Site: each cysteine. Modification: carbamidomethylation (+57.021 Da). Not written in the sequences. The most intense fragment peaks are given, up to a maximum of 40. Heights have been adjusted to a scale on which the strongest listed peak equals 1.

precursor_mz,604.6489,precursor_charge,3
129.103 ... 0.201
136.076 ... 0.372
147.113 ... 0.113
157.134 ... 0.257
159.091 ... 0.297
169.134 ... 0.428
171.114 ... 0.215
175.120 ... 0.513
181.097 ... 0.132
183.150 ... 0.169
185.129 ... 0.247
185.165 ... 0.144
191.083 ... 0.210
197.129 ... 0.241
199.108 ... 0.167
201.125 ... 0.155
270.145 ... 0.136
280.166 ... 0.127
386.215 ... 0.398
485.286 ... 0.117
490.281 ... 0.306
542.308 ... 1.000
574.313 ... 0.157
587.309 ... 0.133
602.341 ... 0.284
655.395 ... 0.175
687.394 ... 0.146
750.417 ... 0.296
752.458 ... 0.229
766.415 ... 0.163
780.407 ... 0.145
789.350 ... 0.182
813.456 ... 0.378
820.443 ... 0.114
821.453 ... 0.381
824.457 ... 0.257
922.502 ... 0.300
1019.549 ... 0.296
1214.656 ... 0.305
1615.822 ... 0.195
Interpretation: ALEEMSGAPISAIGVGPGR (prob. 90%)
Mods: none
Theoretical neutral mass: 1810.9247 Da
Share of listed intensity explained: 32%
From protein: Adenylosuccinate synthetase (purA2, A0ABY3Z3R6)
Position in protein: 399-417
Stretches of unproven order: A1-L2, E3-A8, P9-I10, S11-A12, G16-G18
Peak assignments:
129.103 ... 0.201 [none]
136.076 ... 0.372 [none]
147.113 ... 0.113 [none]
157.134 ... 0.257 [a2]
159.091 ... 0.297 [none]
169.134 ... 0.428 [none]
171.114 ... 0.215 [none]
175.120 ... 0.513 [y1]
181.097 ... 0.132 [none]
183.150 ... 0.169 [none]
185.129 ... 0.247 [b2]
185.165 ... 0.144 [none]
191.083 ... 0.210 [none]
197.129 ... 0.241 [none]
199.108 ... 0.167 [none]
201.125 ... 0.155 [none]
270.145 ... 0.136 [none]
280.166 ... 0.127 [none]
386.215 ... 0.398 [y4]
485.286 ... 0.117 [y5]
490.281 ... 0.306 [none]
542.308 ... 1.000 [y6]
574.313 ... 0.157 [none]
587.309 ... 0.133 [none]
602.341 ... 0.284 [none]
655.395 ... 0.175 [y7]
687.394 ... 0.146 [none]
750.417 ... 0.296 [none]
752.458 ... 0.229 [none]
766.415 ... 0.163 [none]
780.407 ... 0.145 [none]
789.350 ... 0.182 [b8]
813.456 ... 0.378 [y9]
820.443 ... 0.114 [none]
821.453 ... 0.381 [none]
824.457 ... 0.257 [none]
922.502 ... 0.300 [none]
1019.549 ... 0.296 [none]
1214.656 ... 0.305 [none]
1615.822 ... 0.195 [none]

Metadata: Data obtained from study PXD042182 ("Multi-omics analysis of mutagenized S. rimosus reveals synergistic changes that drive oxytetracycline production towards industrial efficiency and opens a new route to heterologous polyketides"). The sample under study is from Streptomyces rimosus subsp. rimosus. The sample: material: cells. Proteolytic enzyme: trypsin. Analysis was carried out on Q Exactive HF. These are deconvoluted peaks, so an ion of higher charge, the precursor included, can appear at its 1+ m/z.